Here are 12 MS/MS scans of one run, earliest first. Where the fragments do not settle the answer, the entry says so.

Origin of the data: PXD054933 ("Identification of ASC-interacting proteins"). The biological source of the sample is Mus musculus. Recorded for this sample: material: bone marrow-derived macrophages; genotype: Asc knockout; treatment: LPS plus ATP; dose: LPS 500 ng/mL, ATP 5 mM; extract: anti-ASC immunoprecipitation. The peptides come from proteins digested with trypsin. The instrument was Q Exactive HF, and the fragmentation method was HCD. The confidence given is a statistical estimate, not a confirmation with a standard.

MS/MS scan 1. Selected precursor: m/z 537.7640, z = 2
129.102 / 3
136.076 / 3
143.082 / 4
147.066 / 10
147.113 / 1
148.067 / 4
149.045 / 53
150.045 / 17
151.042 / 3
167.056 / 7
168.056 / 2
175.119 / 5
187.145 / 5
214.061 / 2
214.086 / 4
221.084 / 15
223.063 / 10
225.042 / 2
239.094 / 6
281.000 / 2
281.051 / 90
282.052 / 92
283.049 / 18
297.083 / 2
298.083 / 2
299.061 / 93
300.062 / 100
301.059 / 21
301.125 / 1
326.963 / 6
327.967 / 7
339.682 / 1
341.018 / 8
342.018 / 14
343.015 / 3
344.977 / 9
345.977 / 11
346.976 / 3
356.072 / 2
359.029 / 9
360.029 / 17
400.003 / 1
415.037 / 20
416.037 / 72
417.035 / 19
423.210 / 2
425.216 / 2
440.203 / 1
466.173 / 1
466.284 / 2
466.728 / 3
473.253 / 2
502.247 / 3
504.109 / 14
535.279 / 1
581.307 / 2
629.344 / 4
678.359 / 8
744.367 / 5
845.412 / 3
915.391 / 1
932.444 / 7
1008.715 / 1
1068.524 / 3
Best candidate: AASTDYYKR, 90%
Peak identities: 136.076 -> Y immonium | 143.082 -> b2 | 175.119 -> y1 | 423.210 -> y6 2+ | 466.284 -> y3 | 466.728 -> y7 2+ | 502.247 -> y8 2+ | 629.344 -> y4 | 744.367 -> y5 | 845.412 -> y6 | 932.444 -> y7

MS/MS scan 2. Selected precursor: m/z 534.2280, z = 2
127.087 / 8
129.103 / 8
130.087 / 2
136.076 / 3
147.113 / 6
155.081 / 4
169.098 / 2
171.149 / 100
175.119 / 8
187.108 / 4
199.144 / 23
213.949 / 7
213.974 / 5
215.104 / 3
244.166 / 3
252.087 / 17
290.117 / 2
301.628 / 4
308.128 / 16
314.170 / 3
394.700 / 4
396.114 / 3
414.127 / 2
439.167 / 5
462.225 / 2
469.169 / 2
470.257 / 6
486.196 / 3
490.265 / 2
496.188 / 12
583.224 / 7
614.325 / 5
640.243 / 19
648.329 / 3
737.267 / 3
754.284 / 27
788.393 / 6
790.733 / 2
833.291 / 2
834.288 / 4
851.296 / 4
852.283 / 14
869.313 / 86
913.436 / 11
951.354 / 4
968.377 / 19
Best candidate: VVDNGSGMC[+58.0055]K, 90%
Peak identities: 129.103 -> y1-H2O | 130.087 -> y1-NH3 | 147.113 -> y1 | 171.149 -> a2 | 187.108 -> internal VD-CO | 199.144 -> b2 | 215.104 -> internal VD | 290.117 -> y2-H2O | 308.128 -> y2 | 314.170 -> b3 | 439.167 -> y3 | 496.188 -> y4 | 583.224 -> y5 | 640.243 -> y6 | 737.267 -> y7-NH3 | 754.284 -> y7 | 851.296 -> y8-H2O | 852.283 -> y8-NH3 | 869.313 -> y8 | 951.354 -> y9-NH3 | 968.377 -> y9

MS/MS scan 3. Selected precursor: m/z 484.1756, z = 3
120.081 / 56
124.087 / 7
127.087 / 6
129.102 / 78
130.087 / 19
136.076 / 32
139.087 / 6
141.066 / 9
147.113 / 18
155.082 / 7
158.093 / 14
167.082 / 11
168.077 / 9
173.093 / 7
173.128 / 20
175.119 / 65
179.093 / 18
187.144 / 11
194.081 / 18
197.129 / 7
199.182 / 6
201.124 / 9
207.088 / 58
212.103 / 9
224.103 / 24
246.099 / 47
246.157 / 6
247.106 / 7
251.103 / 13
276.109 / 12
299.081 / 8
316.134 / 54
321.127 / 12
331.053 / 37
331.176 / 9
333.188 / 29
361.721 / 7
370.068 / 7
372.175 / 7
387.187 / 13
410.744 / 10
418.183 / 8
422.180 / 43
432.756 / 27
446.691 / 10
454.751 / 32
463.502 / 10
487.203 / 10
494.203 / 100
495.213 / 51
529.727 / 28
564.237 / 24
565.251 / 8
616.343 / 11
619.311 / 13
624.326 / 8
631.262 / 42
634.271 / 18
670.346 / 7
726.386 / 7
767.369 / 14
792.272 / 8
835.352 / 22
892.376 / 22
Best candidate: HC[+58.0055]C[+58.0055]PGGFHC[+58.0055]SAR selected as M+2, 90%
Peak identities: 120.081 -> F immonium | 158.093 -> y1-NH3 | 175.119 -> y1 | 212.103 -> internal PGG | 246.157 -> y2 | 299.081 -> b2 | 316.134 -> y5 2+ | 333.188 -> y3 | 418.183 -> y7 2+ | 446.691 -> y8 2+ | 494.203 -> y4 | 495.213 -> y9 2+ | 631.262 -> y5 | 835.352 -> y7 | 892.376 -> y8

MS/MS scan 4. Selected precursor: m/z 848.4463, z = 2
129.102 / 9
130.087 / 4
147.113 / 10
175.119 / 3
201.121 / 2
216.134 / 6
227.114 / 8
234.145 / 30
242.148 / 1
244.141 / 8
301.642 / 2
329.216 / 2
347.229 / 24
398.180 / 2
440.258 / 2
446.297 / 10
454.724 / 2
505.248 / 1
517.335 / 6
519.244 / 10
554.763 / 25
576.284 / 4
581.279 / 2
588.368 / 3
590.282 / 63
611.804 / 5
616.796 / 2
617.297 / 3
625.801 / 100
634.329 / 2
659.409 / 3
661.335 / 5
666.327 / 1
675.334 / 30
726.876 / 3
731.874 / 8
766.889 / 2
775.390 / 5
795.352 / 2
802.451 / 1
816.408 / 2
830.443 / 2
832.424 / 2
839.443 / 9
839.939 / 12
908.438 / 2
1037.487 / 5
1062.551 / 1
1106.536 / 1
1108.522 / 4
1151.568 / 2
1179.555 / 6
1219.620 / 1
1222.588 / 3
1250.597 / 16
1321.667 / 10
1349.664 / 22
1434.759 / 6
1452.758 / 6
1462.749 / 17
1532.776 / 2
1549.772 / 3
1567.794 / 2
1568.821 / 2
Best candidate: SRPVGHC[+58.0055]LEAAAVLSK, 90%
Peak identities: 129.102 -> y1-H2O | 130.087 -> y1-NH3 | 147.113 -> y1 | 201.121 -> internal LS | 216.134 -> y2-H2O | 227.114 -> b2-NH3 | 234.145 -> y2 | 242.148 -> internal AAV | 244.141 -> b2 | 329.216 -> y3-H2O | 347.229 -> y3 | 440.258 -> b4 | 446.297 -> y4 | 454.724 -> b8 2+ | 517.335 -> y5 | 519.244 -> b9 2+ | 554.763 -> b10 2+ | 581.279 -> b11-H2O 2+ | 588.368 -> y6 | 590.282 -> b11 2+ | 616.796 -> b12-H2O 2+ | 617.297 -> b12-H2O 2+ isotope | 625.801 -> b12 2+ | 659.409 -> y7 | 666.327 -> b13-H2O 2+ | 675.334 -> b13 2+ | 726.876 -> y14 2+ | 731.874 -> b14 2+ | 766.889 -> b15-NH3 2+ | 775.390 -> b15 2+ | 795.352 -> b7 | 839.443 -> prec-H2O 2+ | 839.939 -> prec-NH3 2+ | 908.438 -> b8 | 1037.487 -> b9 | 1062.551 -> y10 | 1108.522 -> b10 | 1151.568 -> a11 | 1179.555 -> b11 | 1250.597 -> b12 | 1321.667 -> a13 | 1349.664 -> b13 | 1434.759 -> a14 | 1452.758 -> y14 | 1462.749 -> b14 | 1549.772 -> b15

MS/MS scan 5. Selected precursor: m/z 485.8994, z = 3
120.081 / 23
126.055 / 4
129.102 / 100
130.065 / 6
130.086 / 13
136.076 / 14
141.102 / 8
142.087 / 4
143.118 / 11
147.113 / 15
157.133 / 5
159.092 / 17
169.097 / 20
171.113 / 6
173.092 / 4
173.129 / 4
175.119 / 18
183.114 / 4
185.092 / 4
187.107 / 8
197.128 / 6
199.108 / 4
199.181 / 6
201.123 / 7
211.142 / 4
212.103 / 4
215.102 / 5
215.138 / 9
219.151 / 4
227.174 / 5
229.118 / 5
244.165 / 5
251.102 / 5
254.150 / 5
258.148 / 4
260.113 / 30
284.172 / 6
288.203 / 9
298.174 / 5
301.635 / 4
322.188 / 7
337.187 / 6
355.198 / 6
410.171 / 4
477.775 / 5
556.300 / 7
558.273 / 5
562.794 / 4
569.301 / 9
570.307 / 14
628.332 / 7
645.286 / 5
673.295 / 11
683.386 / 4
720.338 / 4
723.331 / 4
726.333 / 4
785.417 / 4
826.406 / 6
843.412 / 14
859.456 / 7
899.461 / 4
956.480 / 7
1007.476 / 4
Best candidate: ESN[+0.9840]PALGIDC[+58.0055]LHK, 70%; or ESNPALGIDC[+58.0055]LHK selected as M+1, 15%
Deamidation and a 13C precursor both add about 1 Da.
Peak identities (top candidate): 129.102 -> y1-H2O | 130.086 -> y1-NH3 | 147.113 -> y1 | 284.172 -> y2 | 558.273 -> y4 | 562.794 -> y10 2+ | 673.295 -> y5 | 843.412 -> y7 | 956.480 -> y8

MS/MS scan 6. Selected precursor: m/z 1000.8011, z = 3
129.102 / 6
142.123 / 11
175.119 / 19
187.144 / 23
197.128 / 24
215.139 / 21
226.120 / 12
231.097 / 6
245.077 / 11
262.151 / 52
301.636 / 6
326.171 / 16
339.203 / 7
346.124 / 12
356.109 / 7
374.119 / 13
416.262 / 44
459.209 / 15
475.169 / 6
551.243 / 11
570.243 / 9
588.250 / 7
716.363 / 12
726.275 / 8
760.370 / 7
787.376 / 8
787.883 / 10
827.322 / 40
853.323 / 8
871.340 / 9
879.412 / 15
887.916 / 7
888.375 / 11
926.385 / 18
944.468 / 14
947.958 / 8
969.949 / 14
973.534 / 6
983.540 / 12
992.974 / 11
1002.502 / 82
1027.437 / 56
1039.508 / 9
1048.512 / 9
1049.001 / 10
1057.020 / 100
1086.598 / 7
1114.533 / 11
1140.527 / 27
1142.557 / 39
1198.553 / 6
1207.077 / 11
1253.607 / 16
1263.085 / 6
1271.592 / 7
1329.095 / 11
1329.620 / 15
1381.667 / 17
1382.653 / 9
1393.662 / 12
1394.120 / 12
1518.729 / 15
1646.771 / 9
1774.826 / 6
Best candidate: LTEDEEGNPQLQQHQLITVT(+27.99)M(+15.99)SSDSR, 35%; or LTEDEEGNPQLQQHQLITVTM(+15.99)S(+27.99)SDSR, 25%; or LTEDEEGNPQLQQHQLITVTM(+15.99)SS(+27.99)DSR, 25%
Too few site-determining ions to place the modification firmly.
Peak identities (top candidate): 175.119 -> y1 | 187.144 -> a2 | 197.128 -> b2-H2O | 215.139 -> b2 | 226.120 -> internal PQ | 231.097 -> internal TE | 245.077 -> internal ED | 262.151 -> y2 | 326.171 -> b3-H2O | 339.203 -> internal PQL | 346.124 -> internal TED | 356.109 -> internal EDE-H2O | 374.119 -> internal EDE | 459.209 -> b4 | 475.169 -> internal TEDE | 551.243 -> y5 | 570.243 -> b5-H2O | 588.250 -> b5 | 827.322 -> y7 | 871.340 -> b8-NH3 | 879.412 -> y15-NH3 2+ | 887.916 -> y15 2+ | 926.385 -> y8 | 944.468 -> y16 2+ | 1027.437 -> y9 | 1048.512 -> y18-NH3 2+ | 1057.020 -> y18 2+ | 1140.527 -> y10 | 1142.557 -> y20 2+ | 1198.553 -> y21-NH3 2+ | 1207.077 -> y21 2+ | 1253.607 -> y11 | 1263.085 -> y22-NH3 2+ | 1271.592 -> y22 2+ | 1329.095 -> y23 2+ | 1381.667 -> y12 | 1518.729 -> y13 | 1646.771 -> y14 | 1774.826 -> y15

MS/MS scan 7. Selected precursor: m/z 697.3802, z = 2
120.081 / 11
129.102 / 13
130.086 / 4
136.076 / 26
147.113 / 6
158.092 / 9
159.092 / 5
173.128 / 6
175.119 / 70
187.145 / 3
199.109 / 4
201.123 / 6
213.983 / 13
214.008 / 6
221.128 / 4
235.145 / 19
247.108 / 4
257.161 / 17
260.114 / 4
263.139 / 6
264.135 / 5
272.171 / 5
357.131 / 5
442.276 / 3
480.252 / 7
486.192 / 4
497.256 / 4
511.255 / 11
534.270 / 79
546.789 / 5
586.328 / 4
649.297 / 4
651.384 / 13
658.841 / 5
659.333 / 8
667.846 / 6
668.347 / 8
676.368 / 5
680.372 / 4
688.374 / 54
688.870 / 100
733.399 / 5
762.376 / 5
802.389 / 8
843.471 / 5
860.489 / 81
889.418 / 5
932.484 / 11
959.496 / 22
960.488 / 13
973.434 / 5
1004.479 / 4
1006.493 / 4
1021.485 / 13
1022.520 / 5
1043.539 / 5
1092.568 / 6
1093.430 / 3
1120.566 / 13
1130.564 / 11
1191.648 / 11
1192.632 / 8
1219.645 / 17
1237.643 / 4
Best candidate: QYK[+42.0470]GIIDC[+58.0055]VVR, 40%
Peak identities: 136.076 -> Y immonium | 158.092 -> y1-NH3 | 175.119 -> y1 | 257.161 -> y2-NH3 | 264.135 -> a2 | 511.255 -> b8 2+ | 534.270 -> y4 | 649.297 -> y5 | 688.374 -> prec-H2O 2+ | 688.870 -> prec-NH3 2+ | 762.376 -> y6 | 843.471 -> b7-NH3 | 860.489 -> b7 | 932.484 -> y8 | 1004.479 -> b8-NH3 | 1092.568 -> a9 | 1120.566 -> b9 | 1191.648 -> a10 | 1219.645 -> b10

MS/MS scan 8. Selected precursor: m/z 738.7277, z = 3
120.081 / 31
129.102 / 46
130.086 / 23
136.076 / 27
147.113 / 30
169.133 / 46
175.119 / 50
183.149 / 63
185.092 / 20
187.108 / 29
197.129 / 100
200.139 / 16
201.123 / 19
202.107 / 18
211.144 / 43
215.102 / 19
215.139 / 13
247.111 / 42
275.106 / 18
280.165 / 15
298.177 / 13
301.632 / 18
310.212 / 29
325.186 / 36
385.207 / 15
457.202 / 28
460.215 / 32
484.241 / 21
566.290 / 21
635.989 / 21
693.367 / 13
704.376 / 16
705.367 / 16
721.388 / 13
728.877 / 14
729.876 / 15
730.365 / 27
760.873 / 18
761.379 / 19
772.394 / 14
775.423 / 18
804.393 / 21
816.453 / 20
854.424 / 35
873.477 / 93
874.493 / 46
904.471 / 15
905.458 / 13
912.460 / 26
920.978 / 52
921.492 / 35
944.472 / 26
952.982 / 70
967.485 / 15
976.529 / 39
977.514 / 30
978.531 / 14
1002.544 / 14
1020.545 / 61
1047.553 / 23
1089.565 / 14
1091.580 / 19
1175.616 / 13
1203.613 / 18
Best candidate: VPLPSLSPTM(+15.99)QAGTIARW(+15.99)EK, 70%
Peak identities: 129.102 -> y1-H2O | 130.086 -> y1-NH3 | 147.113 -> y1 | 169.133 -> a2 | 197.129 -> b2 | 280.165 -> internal LPS-H2O | 298.177 -> internal LPS | 310.212 -> b3 | 385.207 -> internal PSLS | 460.215 -> y3-H2O | 705.367 -> y5 | 728.877 -> y13-CH4SO 2+ | 760.873 -> y13 2+ | 761.379 -> y13 2+ isotope | 772.394 -> y14-CH4SO 2+ | 804.393 -> y14 2+ | 874.493 -> b9-H2O | 920.978 -> y17-CH4SO 2+ | 944.472 -> y17-NH3 2+ | 952.982 -> y17 2+ | 976.529 -> y8 | 1047.553 -> y9 | 1175.616 -> y10

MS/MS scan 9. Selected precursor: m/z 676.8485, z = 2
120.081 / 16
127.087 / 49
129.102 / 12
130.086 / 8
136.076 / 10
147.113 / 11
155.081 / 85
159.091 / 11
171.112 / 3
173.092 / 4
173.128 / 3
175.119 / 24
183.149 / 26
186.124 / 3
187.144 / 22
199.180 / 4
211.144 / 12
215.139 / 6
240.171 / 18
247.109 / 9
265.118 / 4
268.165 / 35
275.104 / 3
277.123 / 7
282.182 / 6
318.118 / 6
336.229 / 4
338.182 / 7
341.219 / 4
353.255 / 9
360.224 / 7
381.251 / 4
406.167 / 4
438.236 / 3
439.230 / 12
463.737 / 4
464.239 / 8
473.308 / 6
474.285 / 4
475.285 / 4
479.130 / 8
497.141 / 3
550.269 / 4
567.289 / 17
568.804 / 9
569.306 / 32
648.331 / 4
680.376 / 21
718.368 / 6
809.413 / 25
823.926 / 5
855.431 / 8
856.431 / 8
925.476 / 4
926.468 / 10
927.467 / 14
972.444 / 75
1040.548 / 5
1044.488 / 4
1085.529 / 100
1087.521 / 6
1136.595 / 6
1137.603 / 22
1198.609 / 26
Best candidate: GPILM(+31.99)ELQTYR, 90%
Peak identities: 127.087 -> a2 | 136.076 -> Y immonium | 155.081 -> b2 | 175.119 -> y1 | 183.149 -> internal PI-CO | 211.144 -> internal PI | 240.171 -> a3 | 247.109 -> internal TY-H2O | 265.118 -> internal TY | 268.165 -> b3 | 277.123 -> internal LM(+31.99) | 338.182 -> y2 | 353.255 -> a4 | 381.251 -> b4 | 406.167 -> internal LM(+31.99)E | 439.230 -> y3 | 550.269 -> y4-NH3 | 567.289 -> y4 | 648.331 -> y10 2+ | 680.376 -> y5 | 809.413 -> y6 | 972.444 -> y7 | 1085.529 -> y8 | 1198.609 -> y9

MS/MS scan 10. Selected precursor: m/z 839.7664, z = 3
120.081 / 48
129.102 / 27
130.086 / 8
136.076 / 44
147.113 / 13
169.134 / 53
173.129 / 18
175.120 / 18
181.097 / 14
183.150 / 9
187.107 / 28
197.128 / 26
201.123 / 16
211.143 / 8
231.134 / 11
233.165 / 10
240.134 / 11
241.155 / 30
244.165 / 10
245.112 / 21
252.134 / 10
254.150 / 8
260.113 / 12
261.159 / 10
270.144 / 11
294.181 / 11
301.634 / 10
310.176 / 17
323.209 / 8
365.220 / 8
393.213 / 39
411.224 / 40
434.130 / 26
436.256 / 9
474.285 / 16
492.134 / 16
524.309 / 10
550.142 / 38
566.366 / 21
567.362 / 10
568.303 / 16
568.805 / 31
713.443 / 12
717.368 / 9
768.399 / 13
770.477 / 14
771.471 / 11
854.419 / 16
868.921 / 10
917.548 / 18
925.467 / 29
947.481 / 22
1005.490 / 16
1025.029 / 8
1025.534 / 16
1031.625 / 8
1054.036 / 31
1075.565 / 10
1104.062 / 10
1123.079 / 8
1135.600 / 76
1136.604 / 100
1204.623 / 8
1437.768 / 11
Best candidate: unidentified

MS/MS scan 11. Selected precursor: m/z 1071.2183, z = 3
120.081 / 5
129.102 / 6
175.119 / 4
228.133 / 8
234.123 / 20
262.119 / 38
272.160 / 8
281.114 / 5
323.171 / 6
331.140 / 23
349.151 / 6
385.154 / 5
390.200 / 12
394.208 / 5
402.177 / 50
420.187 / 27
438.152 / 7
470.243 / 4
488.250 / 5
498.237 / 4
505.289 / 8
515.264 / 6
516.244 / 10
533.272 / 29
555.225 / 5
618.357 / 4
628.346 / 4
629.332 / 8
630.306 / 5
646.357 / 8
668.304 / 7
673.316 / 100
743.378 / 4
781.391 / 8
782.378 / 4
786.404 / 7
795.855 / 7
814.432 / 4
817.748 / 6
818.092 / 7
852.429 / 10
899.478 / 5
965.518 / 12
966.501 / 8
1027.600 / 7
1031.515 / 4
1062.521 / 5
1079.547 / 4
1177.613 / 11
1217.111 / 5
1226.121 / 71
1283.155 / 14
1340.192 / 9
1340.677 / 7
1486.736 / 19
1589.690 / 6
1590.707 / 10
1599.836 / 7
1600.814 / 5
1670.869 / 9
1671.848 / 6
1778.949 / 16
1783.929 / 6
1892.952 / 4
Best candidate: NFSAIINPPQAC[+58.0055]ILAIGASEDKLIPADNEK selected as M+1, 90%
Peak identities: 120.081 -> F immonium | 129.102 -> y1-H2O | 228.133 -> internal IN | 234.123 -> a2 | 262.119 -> b2 | 272.160 -> internal SAI | 323.171 -> internal PPQ | 331.140 -> b3-H2O | 349.151 -> b3 | 390.200 -> y3 | 394.208 -> internal PPQA | 402.177 -> b4-H2O | 420.187 -> b4 | 505.289 -> y9-H2O 2+ | 515.264 -> b5-H2O | 516.244 -> b5-NH3 | 533.272 -> b5 | 555.225 -> internal PPQAC[+58.0055] | 618.357 -> a6 | 628.346 -> b6-H2O | 629.332 -> b6-NH3 | 646.357 -> b6 | 668.304 -> internal PPQAC[+58.0055]I | 673.316 -> y6 | 743.378 -> b7-NH3 | 786.404 -> y7 | 899.478 -> y8 | 1177.613 -> y22 2+ | 1217.111 -> y23-H2O 2+ | 1226.121 -> y23 2+ | 1283.155 -> y24 2+ | 1340.677 -> y12-H2O | 1486.736 -> y14 | 1599.836 -> y15 | 1670.869 -> y16 | 1783.929 -> y17

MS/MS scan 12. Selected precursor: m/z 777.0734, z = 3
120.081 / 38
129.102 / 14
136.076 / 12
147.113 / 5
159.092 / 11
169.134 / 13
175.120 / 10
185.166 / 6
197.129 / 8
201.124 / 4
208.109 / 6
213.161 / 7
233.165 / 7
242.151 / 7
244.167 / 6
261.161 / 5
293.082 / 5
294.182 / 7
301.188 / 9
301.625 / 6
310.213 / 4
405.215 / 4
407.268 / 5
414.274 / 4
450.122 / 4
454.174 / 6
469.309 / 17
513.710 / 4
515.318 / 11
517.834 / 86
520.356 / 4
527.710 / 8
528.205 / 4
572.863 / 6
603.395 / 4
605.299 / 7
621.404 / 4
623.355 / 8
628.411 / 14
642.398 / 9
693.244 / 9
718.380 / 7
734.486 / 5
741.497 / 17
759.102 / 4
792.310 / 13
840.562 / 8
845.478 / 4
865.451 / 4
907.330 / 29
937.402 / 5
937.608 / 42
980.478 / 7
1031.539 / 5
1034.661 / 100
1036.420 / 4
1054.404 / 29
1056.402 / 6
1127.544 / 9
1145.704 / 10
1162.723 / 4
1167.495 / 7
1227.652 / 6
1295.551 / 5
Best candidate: TC[+58.0055]EK[+58.0055]DVDFIQPPVLLTLGPK, 35%
Peak identities: 120.081 -> F immonium | 129.102 -> y1-H2O | 147.113 -> y1 | 169.134 -> internal PV-CO | 185.166 -> internal VL-CO | 197.129 -> internal PV | 213.161 -> internal VL | 233.165 -> internal FI-CO | 242.151 -> internal IQ | 244.167 -> y2 | 261.161 -> internal FI | 294.182 -> internal PPV | 301.188 -> y3 | 310.213 -> internal PVL | 407.268 -> internal PPVL | 414.274 -> y4 | 454.174 -> b7 2+ | 469.309 -> y9 2+ | 515.318 -> y5 | 517.834 -> y10 2+ | 527.710 -> b8 2+ | 572.863 -> y11-H2O 2+ | 628.411 -> y6 | 693.244 -> b5 | 741.497 -> y7 | 792.310 -> b6 | 840.562 -> y8 | 907.330 -> b7 | 937.608 -> y9 | 1034.661 -> y10 | 1054.404 -> b8 | 1145.704 -> y11-NH3 | 1162.723 -> y11 | 1167.495 -> b9 | 1295.551 -> b10